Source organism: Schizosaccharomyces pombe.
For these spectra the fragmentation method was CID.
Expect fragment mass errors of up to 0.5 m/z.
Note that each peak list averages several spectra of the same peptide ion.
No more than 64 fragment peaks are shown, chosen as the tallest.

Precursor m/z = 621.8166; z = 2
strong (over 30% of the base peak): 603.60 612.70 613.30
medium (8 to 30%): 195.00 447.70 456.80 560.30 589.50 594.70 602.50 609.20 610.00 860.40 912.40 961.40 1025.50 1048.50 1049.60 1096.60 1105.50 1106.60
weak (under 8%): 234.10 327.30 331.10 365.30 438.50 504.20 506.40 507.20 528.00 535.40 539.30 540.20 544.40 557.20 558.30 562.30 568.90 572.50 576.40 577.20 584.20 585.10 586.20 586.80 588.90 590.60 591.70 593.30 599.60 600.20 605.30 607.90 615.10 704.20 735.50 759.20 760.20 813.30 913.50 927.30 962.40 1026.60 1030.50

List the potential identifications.
HGSTGVC[+57.0215]NVLAK
Estimated probability: 99%
Could also be: -

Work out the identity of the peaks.
195.00: b2 | 331.10: y3 | 456.80: b9²⁺ | 539.30: b6 | 540.20: b6 13C | 612.70: p-H2O²⁺ | 704.20: y6 | 813.30: b8 | 860.40: y8 | 912.40: b9 | 913.50: b9 13C | 961.40: y9 | 962.40: y9 13C | 1025.50: b10 | 1026.60: b10 13C | 1030.50: y10-H2O | 1048.50: y10 | 1049.60: y10 13C | 1096.60: b11 | 1105.50: y11 | 1106.60: y11 13C

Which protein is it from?
Uncharacterized GTP-binding protein C428.15 (SPBC428.15, O94362), residues 313 to 324.

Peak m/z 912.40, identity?
For m/z 912.40, the assignment is b9: the first 9 residues (HGSTGVCNV), charge 1+.

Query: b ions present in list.
b2, b6, b8, b9, b10 and b11.